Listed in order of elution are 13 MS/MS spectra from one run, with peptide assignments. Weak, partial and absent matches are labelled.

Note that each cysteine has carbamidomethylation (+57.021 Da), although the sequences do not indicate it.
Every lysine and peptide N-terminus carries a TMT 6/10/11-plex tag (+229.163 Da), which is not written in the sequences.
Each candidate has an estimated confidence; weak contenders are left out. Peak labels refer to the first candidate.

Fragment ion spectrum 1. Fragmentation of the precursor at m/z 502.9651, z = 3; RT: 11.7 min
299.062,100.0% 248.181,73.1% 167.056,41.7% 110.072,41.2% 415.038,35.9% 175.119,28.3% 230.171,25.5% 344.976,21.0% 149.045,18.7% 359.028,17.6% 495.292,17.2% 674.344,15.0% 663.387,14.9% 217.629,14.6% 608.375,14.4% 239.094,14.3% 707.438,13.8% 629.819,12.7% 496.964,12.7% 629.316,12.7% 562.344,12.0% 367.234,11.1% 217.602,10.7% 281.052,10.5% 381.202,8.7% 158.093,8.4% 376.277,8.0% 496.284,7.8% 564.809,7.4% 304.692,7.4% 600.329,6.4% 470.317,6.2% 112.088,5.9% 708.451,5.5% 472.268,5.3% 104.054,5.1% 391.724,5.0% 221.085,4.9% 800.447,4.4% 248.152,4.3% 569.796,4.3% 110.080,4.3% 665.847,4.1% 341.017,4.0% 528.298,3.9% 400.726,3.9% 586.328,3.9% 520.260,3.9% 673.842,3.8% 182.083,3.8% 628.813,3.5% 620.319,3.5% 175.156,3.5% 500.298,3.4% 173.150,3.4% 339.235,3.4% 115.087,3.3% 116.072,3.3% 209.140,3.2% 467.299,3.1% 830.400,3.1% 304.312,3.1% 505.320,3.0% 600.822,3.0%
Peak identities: {"110.072": "imm H", "230.171": "tag ion", "248.152": "b2²⁺", "304.692": "b3²⁺", "339.235": "a1", "367.234": "b1", "376.277": "y1", "391.724": "y5-H2O²⁺", "400.726": "y5²⁺", "467.299": "a2", "495.292": "b2", "496.964": "parent-H2O³⁺", "505.320": "y2", "562.344": "y3", "608.375": "b3", "663.387": "y4", "707.438": "b4", "800.447": "y5"}
First choice: HQLVHTGEK
Estimated probability: 45%
Lower-ranked matches: HQIVHTGEK (prob. 45%)

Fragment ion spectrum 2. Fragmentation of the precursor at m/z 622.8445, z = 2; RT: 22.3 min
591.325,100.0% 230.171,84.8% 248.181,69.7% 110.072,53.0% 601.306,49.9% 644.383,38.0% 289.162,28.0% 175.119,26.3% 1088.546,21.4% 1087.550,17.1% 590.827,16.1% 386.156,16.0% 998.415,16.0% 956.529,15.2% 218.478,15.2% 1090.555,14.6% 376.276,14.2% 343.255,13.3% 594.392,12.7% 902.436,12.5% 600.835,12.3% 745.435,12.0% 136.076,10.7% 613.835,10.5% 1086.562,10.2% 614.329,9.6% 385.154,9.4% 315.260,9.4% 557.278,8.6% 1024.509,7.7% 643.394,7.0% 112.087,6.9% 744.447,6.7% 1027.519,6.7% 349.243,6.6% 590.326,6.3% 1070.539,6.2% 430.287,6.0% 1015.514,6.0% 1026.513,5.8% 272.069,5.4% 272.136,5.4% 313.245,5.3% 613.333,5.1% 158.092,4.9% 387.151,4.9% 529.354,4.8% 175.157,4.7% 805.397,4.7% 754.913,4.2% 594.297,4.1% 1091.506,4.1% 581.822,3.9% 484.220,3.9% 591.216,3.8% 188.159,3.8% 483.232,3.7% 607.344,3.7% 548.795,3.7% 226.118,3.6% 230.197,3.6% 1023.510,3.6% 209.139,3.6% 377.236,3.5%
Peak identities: {"112.087": "imm R-NH3", "158.092": "y1-NH3", "175.119": "y1", "230.171": "tag ion", "272.136": "y2-NH3", "289.162": "y2", "315.260": "a1", "343.255": "b1", "430.287": "b2", "483.232": "y4-NH3", "529.354": "b3", "601.306": "y5", "613.835": "parent-H2O²⁺", "614.329": "parent-NH3²⁺", "644.383": "b4", "745.435": "b5", "902.436": "y8", "956.529": "b7"}
First choice: LSVN[+0.9840]TPNNR
Estimated probability: 98%
Bonds covered: 7 of 8

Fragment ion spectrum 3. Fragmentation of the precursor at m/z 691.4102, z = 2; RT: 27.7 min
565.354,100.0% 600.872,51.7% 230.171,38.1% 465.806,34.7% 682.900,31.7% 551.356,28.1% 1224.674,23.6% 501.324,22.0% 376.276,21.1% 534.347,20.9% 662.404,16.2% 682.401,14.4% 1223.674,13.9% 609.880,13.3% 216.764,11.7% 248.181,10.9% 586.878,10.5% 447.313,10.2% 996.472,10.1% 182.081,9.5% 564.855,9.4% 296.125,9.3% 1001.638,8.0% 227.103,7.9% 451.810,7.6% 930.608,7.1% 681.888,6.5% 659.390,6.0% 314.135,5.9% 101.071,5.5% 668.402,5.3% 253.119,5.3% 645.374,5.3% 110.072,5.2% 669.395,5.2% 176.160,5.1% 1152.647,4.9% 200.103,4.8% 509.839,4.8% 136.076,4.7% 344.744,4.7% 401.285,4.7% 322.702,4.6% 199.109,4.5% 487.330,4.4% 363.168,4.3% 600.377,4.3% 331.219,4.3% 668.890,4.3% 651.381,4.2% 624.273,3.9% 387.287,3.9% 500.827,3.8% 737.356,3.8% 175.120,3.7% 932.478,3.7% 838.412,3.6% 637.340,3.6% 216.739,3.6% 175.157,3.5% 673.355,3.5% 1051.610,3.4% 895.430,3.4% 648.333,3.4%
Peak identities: {"101.071": "imm Q", "136.076": "imm Y", "182.081": "y1", "200.103": "internal AQ", "230.171": "tag ion", "253.119": "y2", "331.219": "b1", "363.168": "y3-H2O", "465.806": "b4²⁺", "501.324": "b5²⁺", "565.354": "b6²⁺", "600.872": "b7²⁺", "682.401": "parent-H2O²⁺", "682.900": "parent-NH3²⁺", "930.608": "b4", "1001.638": "b5", "1051.610": "y7"}
First choice: TKLEAQAY
Estimated probability: 90%
Bonds covered: 5 of 7

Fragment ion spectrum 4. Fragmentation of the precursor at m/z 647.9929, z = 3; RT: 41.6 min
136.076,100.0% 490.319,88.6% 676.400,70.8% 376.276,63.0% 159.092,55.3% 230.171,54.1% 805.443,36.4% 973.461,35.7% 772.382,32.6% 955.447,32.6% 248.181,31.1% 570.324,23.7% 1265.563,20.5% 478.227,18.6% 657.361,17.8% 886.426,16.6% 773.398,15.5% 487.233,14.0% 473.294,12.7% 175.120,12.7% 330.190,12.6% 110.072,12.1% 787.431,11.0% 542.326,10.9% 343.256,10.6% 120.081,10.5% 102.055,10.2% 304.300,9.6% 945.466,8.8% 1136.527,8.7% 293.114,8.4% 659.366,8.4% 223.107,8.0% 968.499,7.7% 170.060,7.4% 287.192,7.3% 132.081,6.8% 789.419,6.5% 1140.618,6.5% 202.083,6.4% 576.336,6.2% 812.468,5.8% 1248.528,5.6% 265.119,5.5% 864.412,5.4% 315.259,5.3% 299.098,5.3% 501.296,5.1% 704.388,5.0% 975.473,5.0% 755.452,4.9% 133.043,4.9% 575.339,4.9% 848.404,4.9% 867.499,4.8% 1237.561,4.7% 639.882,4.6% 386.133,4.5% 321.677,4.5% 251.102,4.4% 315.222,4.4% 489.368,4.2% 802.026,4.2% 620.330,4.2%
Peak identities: {"102.055": "imm E", "136.076": "imm Y", "159.092": "imm W", "202.083": "internal NS", "223.107": "internal SY-CO", "230.171": "tag ion", "251.102": "internal SY", "265.119": "internal YE-CO", "287.192": "b1", "293.114": "internal YE", "330.190": "y3-NH3²⁺", "376.276": "y1", "473.294": "y2-NH3", "490.319": "y2", "542.326": "a3", "570.324": "b3", "657.361": "b4", "659.366": "y3-NH3", "676.400": "y3", "772.382": "b5", "787.431": "y4-H2O", "805.443": "y4", "886.426": "b6", "945.466": "a7", "955.447": "b7-H2O", "968.499": "y5", "973.461": "b7", "1136.527": "b8", "1248.528": "b9-NH3", "1265.563": "b9"}
First choice: GPWSDNSYEWNK isolated at M+1
Estimated probability: 99%
Bonds covered: 10 of 11

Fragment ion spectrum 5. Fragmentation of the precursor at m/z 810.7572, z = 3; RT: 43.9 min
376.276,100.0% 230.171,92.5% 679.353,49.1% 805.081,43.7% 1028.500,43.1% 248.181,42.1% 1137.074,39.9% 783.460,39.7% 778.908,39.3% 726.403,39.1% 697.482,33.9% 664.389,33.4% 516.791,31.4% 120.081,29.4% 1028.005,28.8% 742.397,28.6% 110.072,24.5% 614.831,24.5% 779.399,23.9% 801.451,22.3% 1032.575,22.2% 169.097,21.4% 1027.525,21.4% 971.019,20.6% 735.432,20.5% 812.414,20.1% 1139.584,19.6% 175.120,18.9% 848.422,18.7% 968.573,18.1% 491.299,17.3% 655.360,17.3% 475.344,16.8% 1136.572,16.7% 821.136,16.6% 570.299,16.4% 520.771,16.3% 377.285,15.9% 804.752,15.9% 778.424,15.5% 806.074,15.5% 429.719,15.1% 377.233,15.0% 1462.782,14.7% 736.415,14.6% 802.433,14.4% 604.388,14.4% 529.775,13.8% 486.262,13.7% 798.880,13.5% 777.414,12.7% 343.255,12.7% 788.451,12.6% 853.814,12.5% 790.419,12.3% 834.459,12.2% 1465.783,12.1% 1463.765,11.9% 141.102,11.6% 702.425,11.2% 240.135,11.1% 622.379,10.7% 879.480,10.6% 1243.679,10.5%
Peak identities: none made
First choice: unidentified

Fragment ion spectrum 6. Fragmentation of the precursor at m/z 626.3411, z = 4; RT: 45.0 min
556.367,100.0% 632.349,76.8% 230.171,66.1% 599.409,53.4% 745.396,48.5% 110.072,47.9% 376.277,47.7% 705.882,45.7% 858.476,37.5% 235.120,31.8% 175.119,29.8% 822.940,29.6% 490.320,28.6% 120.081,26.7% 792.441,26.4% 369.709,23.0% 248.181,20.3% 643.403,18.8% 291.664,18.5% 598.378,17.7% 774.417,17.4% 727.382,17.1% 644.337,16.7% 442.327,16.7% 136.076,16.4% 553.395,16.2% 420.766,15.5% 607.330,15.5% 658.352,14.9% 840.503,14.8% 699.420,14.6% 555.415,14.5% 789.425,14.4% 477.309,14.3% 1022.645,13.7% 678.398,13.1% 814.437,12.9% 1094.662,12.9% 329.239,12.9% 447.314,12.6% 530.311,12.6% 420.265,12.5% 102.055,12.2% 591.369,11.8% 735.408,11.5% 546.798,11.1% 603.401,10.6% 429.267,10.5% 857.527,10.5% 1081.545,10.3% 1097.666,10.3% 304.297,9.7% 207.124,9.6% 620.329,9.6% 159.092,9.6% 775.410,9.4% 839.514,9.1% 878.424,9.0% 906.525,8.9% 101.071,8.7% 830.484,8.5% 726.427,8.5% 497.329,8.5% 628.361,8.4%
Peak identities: {"101.071": "imm Q", "102.055": "imm E", "110.072": "imm H", "120.081": "imm F", "230.171": "tag ion", "376.277": "y1", "490.320": "y2", "546.798": "b8²⁺", "603.401": "y3", "620.329": "b9²⁺", "632.349": "y9²⁺", "705.882": "y10²⁺", "727.382": "b5-H2O", "745.396": "b5", "774.417": "y11²⁺", "822.940": "y12²⁺", "830.484": "a6", "858.476": "b6"}
First choice: LDGETIPHFPANQEVLNK + a sodium ion in place of a proton (+21.982 Da) (site open)
Estimated probability: 90%

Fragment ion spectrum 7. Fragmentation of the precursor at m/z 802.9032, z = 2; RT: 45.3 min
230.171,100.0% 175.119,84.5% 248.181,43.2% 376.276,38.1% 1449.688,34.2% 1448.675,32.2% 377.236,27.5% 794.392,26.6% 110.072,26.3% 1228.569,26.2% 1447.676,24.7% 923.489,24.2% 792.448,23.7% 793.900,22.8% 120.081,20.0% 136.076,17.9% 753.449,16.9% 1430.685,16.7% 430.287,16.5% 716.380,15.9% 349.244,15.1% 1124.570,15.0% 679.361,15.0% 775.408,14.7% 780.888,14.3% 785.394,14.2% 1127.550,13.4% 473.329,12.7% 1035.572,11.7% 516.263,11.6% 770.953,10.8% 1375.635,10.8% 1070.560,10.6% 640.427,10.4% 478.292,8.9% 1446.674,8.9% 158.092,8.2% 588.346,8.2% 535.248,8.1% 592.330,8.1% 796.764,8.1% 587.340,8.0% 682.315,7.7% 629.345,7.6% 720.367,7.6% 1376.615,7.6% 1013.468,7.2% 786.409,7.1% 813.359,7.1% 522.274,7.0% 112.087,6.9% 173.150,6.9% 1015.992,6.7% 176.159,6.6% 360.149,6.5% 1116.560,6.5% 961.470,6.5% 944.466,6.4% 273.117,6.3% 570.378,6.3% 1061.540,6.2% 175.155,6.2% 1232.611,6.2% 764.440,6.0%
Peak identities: {"112.087": "imm R-NH3", "120.081": "imm F", "158.092": "y1-NH3", "175.119": "y1", "230.171": "tag ion", "273.117": "y2-NH3", "349.244": "a1", "360.149": "y3-NH3", "377.236": "b1", "478.292": "b2", "535.248": "y5", "592.330": "b3", "679.361": "b4", "682.315": "y6", "792.448": "b5", "793.900": "parent-H2O²⁺", "794.392": "parent-NH3²⁺", "813.359": "y7", "923.489": "b6", "1013.468": "y9", "1070.560": "b7", "1228.569": "y11", "1430.685": "b11"}
First choice: FTNSLMFGTSDR
Estimated probability: 99%
Bonds covered: 8 of 11

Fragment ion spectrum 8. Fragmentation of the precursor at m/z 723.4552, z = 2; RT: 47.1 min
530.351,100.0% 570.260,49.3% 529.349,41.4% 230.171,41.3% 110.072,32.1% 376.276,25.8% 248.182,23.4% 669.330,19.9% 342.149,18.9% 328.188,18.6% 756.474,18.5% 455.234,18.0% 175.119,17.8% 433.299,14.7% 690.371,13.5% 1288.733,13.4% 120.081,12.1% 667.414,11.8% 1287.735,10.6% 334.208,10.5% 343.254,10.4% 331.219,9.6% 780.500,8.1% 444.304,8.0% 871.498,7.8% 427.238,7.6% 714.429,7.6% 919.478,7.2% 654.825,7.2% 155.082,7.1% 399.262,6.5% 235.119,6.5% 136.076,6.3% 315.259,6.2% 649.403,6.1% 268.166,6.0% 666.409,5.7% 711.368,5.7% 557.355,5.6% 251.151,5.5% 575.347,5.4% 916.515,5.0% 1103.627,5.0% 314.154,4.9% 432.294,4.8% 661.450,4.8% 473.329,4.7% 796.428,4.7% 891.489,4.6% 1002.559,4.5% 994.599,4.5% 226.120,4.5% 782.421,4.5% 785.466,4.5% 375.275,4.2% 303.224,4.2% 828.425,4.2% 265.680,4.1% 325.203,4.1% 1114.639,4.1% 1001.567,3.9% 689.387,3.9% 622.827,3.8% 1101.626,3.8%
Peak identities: {"230.171": "tag ion", "315.259": "a1", "343.254": "b1", "376.276": "y1", "557.355": "b3", "661.450": "y4", "785.466": "b5"}
First choice: IVDLDSVVK
Estimated probability: 40%

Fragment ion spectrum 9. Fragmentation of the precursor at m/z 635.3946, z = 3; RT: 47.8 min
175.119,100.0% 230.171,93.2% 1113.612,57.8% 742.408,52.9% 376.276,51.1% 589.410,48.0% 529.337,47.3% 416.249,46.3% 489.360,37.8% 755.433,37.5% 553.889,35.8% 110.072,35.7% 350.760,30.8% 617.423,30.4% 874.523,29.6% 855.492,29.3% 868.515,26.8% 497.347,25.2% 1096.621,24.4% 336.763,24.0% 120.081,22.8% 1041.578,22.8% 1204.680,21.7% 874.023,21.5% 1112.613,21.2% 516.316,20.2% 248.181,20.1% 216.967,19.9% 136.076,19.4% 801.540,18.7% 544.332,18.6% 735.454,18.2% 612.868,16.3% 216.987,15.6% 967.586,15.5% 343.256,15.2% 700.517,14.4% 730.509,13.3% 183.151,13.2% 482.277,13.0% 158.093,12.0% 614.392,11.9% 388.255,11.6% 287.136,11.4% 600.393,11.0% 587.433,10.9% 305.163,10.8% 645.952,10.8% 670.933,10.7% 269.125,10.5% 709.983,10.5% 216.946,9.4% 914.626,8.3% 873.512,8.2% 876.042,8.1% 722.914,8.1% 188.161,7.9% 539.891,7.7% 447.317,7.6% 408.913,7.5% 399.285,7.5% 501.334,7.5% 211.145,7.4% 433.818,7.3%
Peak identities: {"120.081": "imm F", "158.093": "y1-NH3", "175.119": "y1", "230.171": "tag ion", "305.163": "y2-NH3", "343.256": "b1", "350.760": "b2²⁺", "399.285": "b3²⁺", "497.347": "b5-H2O²⁺", "614.392": "b7²⁺", "670.933": "b8²⁺", "700.517": "b2", "735.454": "b9²⁺"}
First choice: LKPTLSEIELFR
Estimated probability: 99%
Bonds covered: 7 of 11

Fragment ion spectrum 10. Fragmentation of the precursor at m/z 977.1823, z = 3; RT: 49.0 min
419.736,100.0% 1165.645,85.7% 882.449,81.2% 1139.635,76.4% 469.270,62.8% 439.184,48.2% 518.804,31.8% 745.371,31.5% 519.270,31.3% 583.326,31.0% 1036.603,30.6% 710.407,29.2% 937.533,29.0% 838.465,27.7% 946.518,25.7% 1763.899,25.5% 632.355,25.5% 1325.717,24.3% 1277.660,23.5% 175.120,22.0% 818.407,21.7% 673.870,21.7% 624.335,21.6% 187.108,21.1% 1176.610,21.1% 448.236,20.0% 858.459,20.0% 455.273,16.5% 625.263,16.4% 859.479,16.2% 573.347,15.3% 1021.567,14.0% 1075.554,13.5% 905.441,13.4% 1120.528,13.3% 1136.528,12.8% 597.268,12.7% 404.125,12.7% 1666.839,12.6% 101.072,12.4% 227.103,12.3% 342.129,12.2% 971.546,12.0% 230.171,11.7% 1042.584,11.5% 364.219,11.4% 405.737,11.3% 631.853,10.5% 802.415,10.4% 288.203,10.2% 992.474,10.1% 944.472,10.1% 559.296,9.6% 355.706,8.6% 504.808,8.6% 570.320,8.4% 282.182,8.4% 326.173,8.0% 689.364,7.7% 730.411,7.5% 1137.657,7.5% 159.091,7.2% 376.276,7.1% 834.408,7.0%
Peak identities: {"101.072": "imm Q", "159.091": "imm W", "175.120": "y1", "227.103": "internal EP", "230.171": "tag ion", "282.182": "internal PAL", "326.173": "internal VEP", "342.129": "internal PED", "355.706": "b4²⁺", "419.736": "b5²⁺", "439.184": "internal PPED", "469.270": "b6²⁺", "518.804": "b7²⁺", "559.296": "y4", "570.320": "y9²⁺", "573.347": "b3", "583.326": "b8²⁺", "625.263": "internal PPEDW", "631.853": "b9²⁺", "632.355": "b9²⁺ 13C", "710.407": "b4", "745.371": "y5", "802.415": "b12²⁺", "838.465": "b5", "858.459": "y6", "882.449": "y14²⁺", "937.533": "b6", "971.546": "y7", "1036.603": "b7", "1042.584": "y8", "1137.657": "a8", "1139.635": "y9", "1165.645": "b8", "1176.610": "b18-H2O²⁺", "1325.717": "y10", "1666.839": "y13", "1763.899": "y14"}
First choice: LTEHQVVEPPEDWPALIWQQQR isolated at M+1
Estimated probability: 99%
Bonds covered: 15 of 21

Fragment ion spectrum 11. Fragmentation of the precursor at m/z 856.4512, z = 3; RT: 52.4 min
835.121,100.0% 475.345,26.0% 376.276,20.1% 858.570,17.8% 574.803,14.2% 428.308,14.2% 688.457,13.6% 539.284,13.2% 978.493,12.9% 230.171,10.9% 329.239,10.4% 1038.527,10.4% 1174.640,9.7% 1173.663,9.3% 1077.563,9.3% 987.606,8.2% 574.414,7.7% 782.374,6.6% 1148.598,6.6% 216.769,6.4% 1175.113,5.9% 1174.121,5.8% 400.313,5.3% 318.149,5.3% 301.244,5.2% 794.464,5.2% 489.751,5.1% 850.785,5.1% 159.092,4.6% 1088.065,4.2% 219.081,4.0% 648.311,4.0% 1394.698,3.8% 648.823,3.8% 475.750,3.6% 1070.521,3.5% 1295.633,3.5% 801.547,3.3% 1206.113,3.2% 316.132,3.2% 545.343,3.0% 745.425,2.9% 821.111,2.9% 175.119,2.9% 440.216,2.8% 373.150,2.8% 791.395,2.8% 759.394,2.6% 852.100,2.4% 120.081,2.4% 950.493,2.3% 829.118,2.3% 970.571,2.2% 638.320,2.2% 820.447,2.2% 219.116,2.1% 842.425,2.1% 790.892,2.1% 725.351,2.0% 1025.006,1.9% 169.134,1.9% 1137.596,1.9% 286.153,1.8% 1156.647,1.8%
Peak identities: {"120.081": "imm F", "175.119": "y1", "230.171": "tag ion", "301.244": "a1", "329.239": "b1", "400.313": "a2", "428.308": "b2", "545.343": "y5", "745.425": "y7", "1070.521": "y19²⁺", "1173.663": "b9-H2O"}
First choice: VVPMADIITP[+15.9949]NQFEAELLSGR with a sodium ion in place of a proton (+21.982 Da) (unlocalised)
Estimated probability: 15%
Lower-ranked matches: VVPM[+15.9949]ADIITPNQFEAELLSGR with a sodium ion in place of a proton (+21.982 Da); the site is not settled (prob. 10%)

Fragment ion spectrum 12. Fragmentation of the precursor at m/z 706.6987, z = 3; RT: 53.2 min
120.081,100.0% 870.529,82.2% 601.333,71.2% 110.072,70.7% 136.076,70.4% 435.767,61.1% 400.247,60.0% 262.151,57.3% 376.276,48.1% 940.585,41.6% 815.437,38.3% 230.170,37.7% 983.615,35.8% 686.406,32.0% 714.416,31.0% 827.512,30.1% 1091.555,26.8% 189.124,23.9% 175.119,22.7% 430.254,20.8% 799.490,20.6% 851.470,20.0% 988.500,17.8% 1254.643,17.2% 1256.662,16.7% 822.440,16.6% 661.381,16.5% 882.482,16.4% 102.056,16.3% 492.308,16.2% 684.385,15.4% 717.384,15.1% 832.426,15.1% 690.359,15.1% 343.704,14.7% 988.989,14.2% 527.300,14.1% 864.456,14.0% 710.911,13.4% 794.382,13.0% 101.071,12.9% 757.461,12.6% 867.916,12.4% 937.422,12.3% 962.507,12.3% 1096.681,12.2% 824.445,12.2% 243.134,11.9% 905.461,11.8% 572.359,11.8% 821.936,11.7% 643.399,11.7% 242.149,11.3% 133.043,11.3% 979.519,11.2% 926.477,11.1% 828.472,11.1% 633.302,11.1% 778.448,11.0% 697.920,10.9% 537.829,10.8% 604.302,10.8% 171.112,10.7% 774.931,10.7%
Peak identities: {"101.071": "imm Q", "102.056": "imm E", "120.081": "imm F", "136.076": "imm Y", "175.119": "y1", "230.170": "tag ion", "242.149": "internal IAG", "262.151": "y2", "572.359": "b3", "604.302": "y5", "643.399": "b4", "717.384": "y6", "815.437": "b6", "864.456": "y7", "962.507": "b7", "1091.555": "b8", "1254.643": "b9"}
First choice: QTIAGDFEYFLNLN[+0.9840]SR
Estimated probability: 85%
Lower-ranked matches: QTIAGDFEYFLN[+0.9840]LNSR (prob. 10%)
Bonds covered: 10 of 15

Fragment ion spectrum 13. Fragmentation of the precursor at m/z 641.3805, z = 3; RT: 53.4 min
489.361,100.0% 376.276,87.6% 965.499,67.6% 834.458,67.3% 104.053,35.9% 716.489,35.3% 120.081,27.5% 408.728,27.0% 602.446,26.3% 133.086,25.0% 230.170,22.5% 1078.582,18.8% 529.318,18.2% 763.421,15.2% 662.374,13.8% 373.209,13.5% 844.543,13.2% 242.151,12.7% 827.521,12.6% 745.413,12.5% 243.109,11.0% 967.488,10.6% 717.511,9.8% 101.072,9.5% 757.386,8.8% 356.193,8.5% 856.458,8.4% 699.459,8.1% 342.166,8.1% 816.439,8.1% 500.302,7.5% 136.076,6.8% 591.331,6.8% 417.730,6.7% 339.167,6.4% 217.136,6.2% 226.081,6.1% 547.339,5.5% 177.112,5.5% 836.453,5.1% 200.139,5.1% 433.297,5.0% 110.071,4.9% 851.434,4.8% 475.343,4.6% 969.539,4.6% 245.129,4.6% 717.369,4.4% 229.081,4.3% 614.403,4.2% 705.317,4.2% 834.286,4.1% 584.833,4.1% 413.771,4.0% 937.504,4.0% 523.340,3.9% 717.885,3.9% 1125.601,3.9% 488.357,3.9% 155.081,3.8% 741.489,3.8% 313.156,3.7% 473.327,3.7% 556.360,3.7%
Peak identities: {"101.072": "imm Q", "104.053": "imm M", "136.076": "imm Y", "230.170": "tag ion", "242.151": "internal LQ", "243.109": "internal QN", "356.193": "internal LQN", "376.276": "y1", "489.361": "y2", "591.331": "b3", "602.446": "y3", "662.374": "b4", "699.459": "y4-NH3", "716.489": "y4", "745.413": "b5-H2O", "763.421": "b5", "827.521": "y5-NH3", "834.458": "b6", "844.543": "y5", "937.504": "a7", "965.499": "b7", "1078.582": "b8"}
First choice: PTYATAMLQNLLK
Estimated probability: 99%
Bonds covered: 10 of 12

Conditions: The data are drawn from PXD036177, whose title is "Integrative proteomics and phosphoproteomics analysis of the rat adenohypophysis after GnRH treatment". Sample organism: Rattus norvegicus. Sample conditions: material: adenohypophysis; multiplexed conditions: negative control and GnRH (gonadorelin) treated. Enzyme used for proteolysis: trypsin. Fragment spectra were generated by HCD and measured on Q Exactive HF.